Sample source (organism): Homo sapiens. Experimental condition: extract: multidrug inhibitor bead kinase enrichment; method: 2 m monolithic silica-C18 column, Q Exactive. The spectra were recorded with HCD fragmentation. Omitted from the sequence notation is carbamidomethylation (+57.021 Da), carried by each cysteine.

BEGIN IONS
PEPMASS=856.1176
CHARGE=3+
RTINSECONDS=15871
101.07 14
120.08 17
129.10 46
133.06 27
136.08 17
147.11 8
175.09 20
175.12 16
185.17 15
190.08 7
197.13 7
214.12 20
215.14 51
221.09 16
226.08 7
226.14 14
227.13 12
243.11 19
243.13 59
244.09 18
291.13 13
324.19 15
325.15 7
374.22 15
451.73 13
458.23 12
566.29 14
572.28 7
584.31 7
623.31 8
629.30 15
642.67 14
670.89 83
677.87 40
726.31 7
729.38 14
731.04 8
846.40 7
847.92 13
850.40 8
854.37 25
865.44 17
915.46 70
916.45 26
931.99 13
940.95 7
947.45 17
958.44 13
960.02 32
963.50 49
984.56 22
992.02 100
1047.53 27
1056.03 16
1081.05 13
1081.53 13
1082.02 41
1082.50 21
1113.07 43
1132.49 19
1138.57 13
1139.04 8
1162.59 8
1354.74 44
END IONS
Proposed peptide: ELVNQGPVM(ox)EVPTLKPLSEDQAR
Confidence in the match: probable
Mods: oxidation on M9
Chemical formula: C110H184N30O38S
Matched intensity: 53%
Organism: Homo sapiens
Order taken from the database: E1-L2, P7-V8, M9-V11, P12-K15, P16-D20, Q21-A22
Fragment annotation: 101.07: imm. Q, 175.12: y(1), 197.13: internal-PV, 214.12: internal-VN, 215.14: a(2), 243.11: internal-NQ, 243.13: b(2), 244.09: internal-DQ, 324.19: b(3)-H2O, 374.22: y(3), 458.23: y(8)²⁺, 566.29: b(5)-H2O, 572.28: internal-PVM(ox)EV, 584.31: b(5), 623.31: b(6)-H2O, 677.87: y(12)²⁺, 865.44: y(15)²⁺, 915.46: y(8), 960.02: y(18)-CH4SO²⁺, 963.50: y(17)²⁺, 992.02: y(18)²⁺, 1047.53: y(19)-NH3²⁺, 1056.03: y(19)²⁺, 1113.07: y(20)²⁺, 1162.59: y(21)²⁺, 1354.74: y(12)